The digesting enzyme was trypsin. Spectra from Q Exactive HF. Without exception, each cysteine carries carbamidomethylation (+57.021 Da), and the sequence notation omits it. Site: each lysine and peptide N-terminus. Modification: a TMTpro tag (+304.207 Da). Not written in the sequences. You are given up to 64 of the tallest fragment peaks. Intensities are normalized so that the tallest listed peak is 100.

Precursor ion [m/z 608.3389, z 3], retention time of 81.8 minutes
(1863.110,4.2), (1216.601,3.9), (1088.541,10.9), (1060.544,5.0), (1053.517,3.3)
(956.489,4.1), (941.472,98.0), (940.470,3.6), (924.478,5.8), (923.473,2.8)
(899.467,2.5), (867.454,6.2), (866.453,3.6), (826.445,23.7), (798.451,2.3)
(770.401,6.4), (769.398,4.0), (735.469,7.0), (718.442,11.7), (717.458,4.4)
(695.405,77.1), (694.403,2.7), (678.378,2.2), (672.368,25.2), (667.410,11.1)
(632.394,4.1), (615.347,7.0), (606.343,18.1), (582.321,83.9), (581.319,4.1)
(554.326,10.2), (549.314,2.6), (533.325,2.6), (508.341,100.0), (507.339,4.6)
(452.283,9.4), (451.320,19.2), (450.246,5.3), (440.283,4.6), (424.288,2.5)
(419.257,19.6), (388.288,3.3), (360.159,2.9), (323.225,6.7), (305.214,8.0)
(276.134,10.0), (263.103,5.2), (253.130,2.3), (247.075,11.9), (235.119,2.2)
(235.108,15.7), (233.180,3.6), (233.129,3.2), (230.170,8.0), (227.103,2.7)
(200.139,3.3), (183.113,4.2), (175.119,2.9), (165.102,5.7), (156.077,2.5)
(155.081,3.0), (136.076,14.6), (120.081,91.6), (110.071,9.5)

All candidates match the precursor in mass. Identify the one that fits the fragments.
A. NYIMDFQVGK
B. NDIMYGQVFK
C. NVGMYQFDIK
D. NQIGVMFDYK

A - NYIMDFQVGK. Per candidate, the matched b and y ions number 10 for A, 3 for B, 2 for C and 2 for D.

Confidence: confident
Fragment matches:
| m/z | ion |
|---|---|
| 451.320 | y1 |
| 508.341 | y2 |
| 735.469 | y4 |
| 419.257 | b1 |
| 582.321 | b2 |
| 695.405 | b3 |
| 826.445 | b4 |
| 941.472 | b5 |
| 1088.541 | b6 |
| 1216.601 | b7 |
| 717.458 | y4-H2O |
| 718.442 | y4-NH3 |
| 678.378 | b3-NH3 |
| 554.326 | a2 |
| 667.410 | a3 |
| 798.451 | a4 |
| 1060.544 | a6 |
| 235.108 | internal DF-CO |
| 247.075 | internal MD |
| 263.103 | internal DF |
| 276.134 | internal FQ |
| 360.159 | internal IMD |
| 120.081 | F immonium |
| 136.076 | Y immonium |
| 305.214 | tag ion |